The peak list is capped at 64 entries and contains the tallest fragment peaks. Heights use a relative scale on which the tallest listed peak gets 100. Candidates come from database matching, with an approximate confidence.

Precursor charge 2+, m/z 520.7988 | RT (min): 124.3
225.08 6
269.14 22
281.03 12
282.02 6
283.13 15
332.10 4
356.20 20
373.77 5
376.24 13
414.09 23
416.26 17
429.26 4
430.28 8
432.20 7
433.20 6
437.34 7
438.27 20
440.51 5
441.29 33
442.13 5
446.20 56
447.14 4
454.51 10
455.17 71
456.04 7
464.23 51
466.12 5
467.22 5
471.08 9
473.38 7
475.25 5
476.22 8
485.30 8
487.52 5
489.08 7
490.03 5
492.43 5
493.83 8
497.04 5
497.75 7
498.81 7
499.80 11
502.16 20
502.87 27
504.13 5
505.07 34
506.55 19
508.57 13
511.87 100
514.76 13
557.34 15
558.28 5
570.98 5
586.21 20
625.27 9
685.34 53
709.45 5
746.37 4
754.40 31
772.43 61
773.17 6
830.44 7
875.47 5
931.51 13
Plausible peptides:
  [TMT6plex]-LRSVSSY - fairly high
Modifications: a TMT 6/10/11-plex tag on the N-terminus
Calculated monoisotopic mass: 1039.5865 Da
Precursor mass error: -3.3 ppm
Matched intensity: 39%
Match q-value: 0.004
Organism: Rattus norvegicus
Observed mass: 1039.583 Da
Cleavage: one end was not made by the enzyme
Ions assigned: 269.14 y2, 356.20 y3, 430.28 b6 2+, 455.17 y4, 456.04 y4 iso1, 511.87 precursor-H2O 2+, 586.21 b3, 685.34 b4, 754.40 b5-H2O, 772.43 b5

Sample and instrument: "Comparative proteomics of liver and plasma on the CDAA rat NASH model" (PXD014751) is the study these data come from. The origin of the sample is Rattus norvegicus. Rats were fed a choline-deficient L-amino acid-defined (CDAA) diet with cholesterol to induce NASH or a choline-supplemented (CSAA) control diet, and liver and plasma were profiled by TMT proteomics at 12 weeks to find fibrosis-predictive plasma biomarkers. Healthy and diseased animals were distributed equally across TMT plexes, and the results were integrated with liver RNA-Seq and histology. Recorded for this sample: strain: Han Wistar (RjHan:WI); time: 12 weeks on diet; diet: CDAA and CSAA animals mixed in one TMT plex. The protease here was trypsin. Instrument used: Orbitrap Fusion Lumos. Fragmentation used: CID. Fragment masses are of low resolution, good to about 0.5 m/z.